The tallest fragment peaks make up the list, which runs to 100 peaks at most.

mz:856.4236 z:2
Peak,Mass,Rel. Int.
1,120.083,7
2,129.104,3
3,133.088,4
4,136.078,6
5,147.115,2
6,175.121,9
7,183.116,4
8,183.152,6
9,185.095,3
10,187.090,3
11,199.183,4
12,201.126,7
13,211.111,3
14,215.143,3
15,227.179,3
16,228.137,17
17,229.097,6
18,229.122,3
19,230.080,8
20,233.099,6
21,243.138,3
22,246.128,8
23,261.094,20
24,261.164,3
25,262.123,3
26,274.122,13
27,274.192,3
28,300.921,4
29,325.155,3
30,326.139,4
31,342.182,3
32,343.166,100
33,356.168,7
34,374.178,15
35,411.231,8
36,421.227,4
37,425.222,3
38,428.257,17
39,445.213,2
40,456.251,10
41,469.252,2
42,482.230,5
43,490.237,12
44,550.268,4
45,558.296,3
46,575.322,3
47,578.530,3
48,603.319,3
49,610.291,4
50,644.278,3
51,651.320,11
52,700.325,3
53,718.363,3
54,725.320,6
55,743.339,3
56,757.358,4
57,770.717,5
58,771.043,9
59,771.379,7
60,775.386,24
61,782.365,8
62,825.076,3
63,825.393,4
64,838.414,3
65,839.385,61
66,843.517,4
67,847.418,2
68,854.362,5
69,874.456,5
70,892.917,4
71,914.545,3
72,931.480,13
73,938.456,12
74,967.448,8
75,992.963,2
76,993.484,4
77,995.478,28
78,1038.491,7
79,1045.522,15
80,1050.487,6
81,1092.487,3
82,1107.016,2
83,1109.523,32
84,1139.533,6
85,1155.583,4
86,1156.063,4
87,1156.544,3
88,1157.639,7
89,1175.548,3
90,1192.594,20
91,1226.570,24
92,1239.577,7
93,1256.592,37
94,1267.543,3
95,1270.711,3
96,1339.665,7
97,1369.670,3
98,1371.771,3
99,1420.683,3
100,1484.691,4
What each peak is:
y1	175.121
y2	274.192
y3	421.227
y4	550.268
y5	651.320
y6	782.365
y7	839.385
y8	938.456
y9	995.478
y10	1109.523
y11	1256.592
y12	1369.670
b2	228.137
b3	343.166
b4	456.251
b5	603.319
y6-CH4SO	718.363
y7-CH4SO	775.386
y8-CH4SO	874.456
y9-CH4SO	931.480
y10-CH4SO	1045.522
y10-NH3	1092.487
y11-CH4SO	1192.594
y11-NH3	1239.577
b2-NH3	211.111
b3-H2O	325.155
b3-NH3	326.139
b7-NH3	757.358
a4	428.257
p-H2O++	847.418
int. DI-CO	201.126
int. DI	229.122
int. ND	230.080
int. MT	233.099
int. IF	261.164
int. FN	262.123
int. NDIF	490.237
immonium F	120.083
Proposed sequence: INDIFNGVGMTEM[Oxidation]VR
Reliability: 0.99
Mods: oxidation on M13 | Elemental formula: C72H118N20O24S2 | Calculated monoisotopic mass: 1710.8069 Da | Precursor mass error: +15.0 ppm | Protein: Phosphopentomutase (deoB, A0A4R9CID2) | Taxon: Carnobacterium divergens
Another precursor seems to contribute: EMLISTALEDQYGDK (2+), giving y1 147.115, b2 261.094, b3 374.178, y4 482.230, y5 610.291, y6 725.320, y7 854.362, y8 967.448, y9 1038.491, y10 1139.533, y11 1226.570

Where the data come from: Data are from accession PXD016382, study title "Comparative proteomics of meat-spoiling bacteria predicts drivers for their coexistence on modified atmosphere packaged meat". Experimental condition: material: bacterial cells; medium: meat simulation medium; time: exponential growth phase. The peptides come from proteins digested with trypsin. The fragmentation method was HCD, and the measurements were made on Q Exactive HF-X.